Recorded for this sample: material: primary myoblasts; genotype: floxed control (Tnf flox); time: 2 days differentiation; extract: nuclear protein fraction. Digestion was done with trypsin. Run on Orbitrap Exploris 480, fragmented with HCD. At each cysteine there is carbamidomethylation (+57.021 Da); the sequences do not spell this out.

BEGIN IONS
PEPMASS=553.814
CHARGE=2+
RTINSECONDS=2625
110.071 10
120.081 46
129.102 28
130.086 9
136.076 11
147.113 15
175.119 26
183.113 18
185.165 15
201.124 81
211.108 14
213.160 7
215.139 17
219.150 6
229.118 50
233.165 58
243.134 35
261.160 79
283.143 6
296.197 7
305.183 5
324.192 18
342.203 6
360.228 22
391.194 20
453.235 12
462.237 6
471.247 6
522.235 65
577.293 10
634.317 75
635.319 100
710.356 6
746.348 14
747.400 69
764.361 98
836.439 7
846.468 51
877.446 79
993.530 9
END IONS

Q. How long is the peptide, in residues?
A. 11 amino acid residues.

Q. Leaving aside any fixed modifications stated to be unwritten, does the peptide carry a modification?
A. No, none.

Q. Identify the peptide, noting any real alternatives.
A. LFVIGGTNTGK
Match probability: 0.99

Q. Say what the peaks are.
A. 120.08 Imm-F, 129.10 y1-H2O, 130.09 y1-NH3, 147.11 y1, 233.17 a2, 261.16 b2, 305.18 y3, 360.23 b3, 577.29 y6, 634.32 y7, 747.40 y8, 846.47 y9, 993.53 y10

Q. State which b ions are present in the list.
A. b2 and b3.

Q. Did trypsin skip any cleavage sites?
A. Zero missed sites.

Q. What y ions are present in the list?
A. y1, y3, y6, y7, y8, y9 and y10.